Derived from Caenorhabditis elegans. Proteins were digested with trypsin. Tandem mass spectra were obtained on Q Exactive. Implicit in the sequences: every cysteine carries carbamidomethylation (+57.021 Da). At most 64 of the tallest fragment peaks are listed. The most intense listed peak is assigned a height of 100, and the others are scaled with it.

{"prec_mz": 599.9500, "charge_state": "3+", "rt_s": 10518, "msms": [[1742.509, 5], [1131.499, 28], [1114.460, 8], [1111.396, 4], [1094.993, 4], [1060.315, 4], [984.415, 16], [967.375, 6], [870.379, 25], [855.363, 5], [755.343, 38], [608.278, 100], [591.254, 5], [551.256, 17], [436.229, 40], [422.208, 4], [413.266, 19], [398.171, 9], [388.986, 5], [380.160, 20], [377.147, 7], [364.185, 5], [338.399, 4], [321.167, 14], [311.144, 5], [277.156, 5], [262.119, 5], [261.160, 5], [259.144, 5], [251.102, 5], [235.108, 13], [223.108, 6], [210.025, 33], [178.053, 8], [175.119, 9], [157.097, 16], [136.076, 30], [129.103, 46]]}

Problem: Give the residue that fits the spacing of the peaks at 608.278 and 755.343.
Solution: The spacing comes out at 147.065. That corresponds to phenylalanine (F), residue mass 147.068.

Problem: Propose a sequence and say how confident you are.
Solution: GVFSYIFNDFGDNFR, probable, 90%

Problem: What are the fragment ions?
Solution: {"y1": 175.119, "y3": 436.229, "y4": 551.256, "y5": 608.278, "y6": 755.343, "y7": 870.379, "y8": 984.415, "b2": 157.097, "y5-NH3": 591.254, "y9-NH3": 1114.460, "a2": 129.103, "SY-CO internal": 223.108, "FS internal": 235.108, "SY internal": 251.102, "IF internal": 261.160, "FN internal": 262.119, "YI internal": 277.156, "SYI internal": 364.185, "FND internal": 377.147, "FSY-H2O internal": 380.160, "FSY internal": 398.171, "immonium Y": 136.076}

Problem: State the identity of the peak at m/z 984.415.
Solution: The peak at m/z 984.415 is the ion y8, which here means the last 8 residues (NDFGDNFR), charge 1+.

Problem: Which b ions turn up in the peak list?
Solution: b2.

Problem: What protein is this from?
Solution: E1 ubiquitin-activating enzyme (uba-1, Q27481), residues 246 to 260.